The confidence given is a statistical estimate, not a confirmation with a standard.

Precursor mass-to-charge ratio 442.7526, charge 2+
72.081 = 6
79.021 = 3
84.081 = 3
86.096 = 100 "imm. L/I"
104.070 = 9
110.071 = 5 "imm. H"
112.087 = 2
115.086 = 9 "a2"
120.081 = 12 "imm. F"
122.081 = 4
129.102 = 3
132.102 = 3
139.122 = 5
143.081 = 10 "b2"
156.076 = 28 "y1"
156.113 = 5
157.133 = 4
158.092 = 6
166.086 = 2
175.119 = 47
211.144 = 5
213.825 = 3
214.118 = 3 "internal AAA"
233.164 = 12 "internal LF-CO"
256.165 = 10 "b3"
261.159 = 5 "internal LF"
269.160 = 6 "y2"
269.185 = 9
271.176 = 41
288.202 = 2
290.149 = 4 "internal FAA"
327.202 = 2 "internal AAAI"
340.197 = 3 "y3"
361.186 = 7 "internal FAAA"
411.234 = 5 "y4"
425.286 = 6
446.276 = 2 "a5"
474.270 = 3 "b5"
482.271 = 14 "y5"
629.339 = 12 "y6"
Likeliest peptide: AALFAAAIH, probability 50% or AAIFAAAIH, probability 50%
I/L variants: identical fragment masses.
Neutral mass: 883.491 Da

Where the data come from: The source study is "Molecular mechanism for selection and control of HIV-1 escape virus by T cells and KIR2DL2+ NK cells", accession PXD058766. Species in the dataset: Homo sapiens and Human immunodeficiency virus 1. Sample details: strain: CD4.221-C*12:02; material: B lymphoblastoid cells; treatment: HIV-1 NL4-3 infection; genotype: virus wild type; time: 3 days post infection; extract: HLA class I peptides (W6/32 immunoprecipitation); fraction: odd fraction pool. A protease was not used on the sample before the peptides were measured. Analysis was carried out on Q Exactive HF.